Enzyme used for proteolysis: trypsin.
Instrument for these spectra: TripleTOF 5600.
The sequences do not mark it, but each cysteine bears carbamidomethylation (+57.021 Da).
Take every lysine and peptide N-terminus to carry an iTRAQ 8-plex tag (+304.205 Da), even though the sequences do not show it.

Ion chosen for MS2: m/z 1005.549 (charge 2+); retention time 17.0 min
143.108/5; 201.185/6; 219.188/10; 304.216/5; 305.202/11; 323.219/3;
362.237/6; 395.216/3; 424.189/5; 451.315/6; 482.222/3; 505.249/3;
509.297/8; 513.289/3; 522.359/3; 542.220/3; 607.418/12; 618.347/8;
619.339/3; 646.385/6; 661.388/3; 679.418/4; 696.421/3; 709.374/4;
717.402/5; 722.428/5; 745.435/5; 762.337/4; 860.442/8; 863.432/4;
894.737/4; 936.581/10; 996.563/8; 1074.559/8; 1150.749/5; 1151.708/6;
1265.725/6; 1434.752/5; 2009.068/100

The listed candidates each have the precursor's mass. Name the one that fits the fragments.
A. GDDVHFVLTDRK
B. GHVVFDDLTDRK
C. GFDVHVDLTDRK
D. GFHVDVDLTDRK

D
How many b and y ions match? 6 for A, 6 for B, 8 for C and 11 for D.

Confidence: firm
Explained peaks: b1 at 362.237, y1 at 451.315, b2 at 509.297, y2 at 607.418, a3 at 618.347, b3 at 646.385, y3 at 722.428, b4 at 745.435, b5 at 860.442, y5 at 936.581, prec-H2O++ at 996.563, b7 at 1074.559, y8 at 1265.725